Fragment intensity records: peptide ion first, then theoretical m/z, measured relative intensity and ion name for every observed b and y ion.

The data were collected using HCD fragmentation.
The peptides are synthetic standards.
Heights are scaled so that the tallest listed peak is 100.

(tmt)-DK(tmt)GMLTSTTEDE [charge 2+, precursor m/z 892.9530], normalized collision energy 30
148.060 5 y1
263.087 8 y2
345.197 27 b1
392.130 3 y3
493.178 3 y4
552.828 31 b6 2+
594.225 2 y5
596.344 28 b7 2+
646.868 35 b8 2+
681.257 1 y6
697.392 29 b9 2+
702.455 2 b2
759.477 3 b3
761.913 52 b10 2+
819.426 100 b11 2+
890.517 8 b4
1003.601 11 b5
1104.649 7 b6
1191.681 5 b7
1292.728 3 b8
1393.776 2 b9

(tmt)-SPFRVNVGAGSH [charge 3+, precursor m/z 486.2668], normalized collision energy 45
156.077 100 y1
186.087 1 y4 2+
243.109 9 y2
300.130 5 y3
317.202 28 b1
359.216 8 b4 2+
371.167 2 y4
408.750 1 b5 2+
414.255 2 b2
428.189 4 y5
465.772 10 b6 2+
515.306 3 b7 2+
527.257 1 y6
543.817 13 b8 2+
561.323 9 b3
579.335 10 b9 2+
607.846 5 b10 2+

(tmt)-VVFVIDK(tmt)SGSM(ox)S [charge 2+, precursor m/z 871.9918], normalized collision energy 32
253.085 2 y2
329.239 100 b1
428.307 67 b2
484.171 3 y5
575.375 44 b3
630.410 27 b7 2+
673.926 25 b8 2+
674.444 49 b4
702.437 19 b9 2+
745.953 31 b10 2+
819.470 23 b11 2+
841.429 33 y6
902.555 46 b6
956.456 13 y7
1069.540 14 y8
1168.608 9 y9
1315.677 13 y10
1414.745 7 y11

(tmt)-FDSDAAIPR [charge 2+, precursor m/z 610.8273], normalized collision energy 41
175.119 59 y1
272.172 63 y2
377.239 13 b1
385.256 7 y3
456.293 8 y4
492.266 37 b2
527.330 97 y5
579.298 6 b3
642.357 5 y6
694.325 100 b4
729.389 39 y7
765.362 87 b5
836.399 81 b6
844.416 12 y8
949.483 9 b7

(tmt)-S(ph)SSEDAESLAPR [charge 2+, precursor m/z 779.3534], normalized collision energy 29
175.119 15 y1
272.172 43 y2
343.209 25 y3
397.169 39 b1
456.293 9 y4
543.325 53 y5
571.233 5 b3
672.367 5 y6
700.275 11 b4
743.405 100 y7
815.302 49 b5
858.432 20 y8
886.339 9 b6
987.474 12 y9
1015.382 16 b7
1074.506 15 y10
1161.538 33 y11

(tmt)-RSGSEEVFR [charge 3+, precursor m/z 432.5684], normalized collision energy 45
175.119 100 y1
193.639 24 b1 2+
237.155 2 b2 2+
265.666 2 b3 2+
309.182 7 b4 2+
322.187 37 y2
373.703 39 b5 2+
386.271 4 b1
421.256 33 y3
438.225 46 b6 2+
487.759 3 b7 2+
550.298 24 y4
617.357 3 b4
679.341 7 y5
746.399 8 b5
766.373 3 y6
823.394 5 y7
875.442 11 b6
910.427 6 y8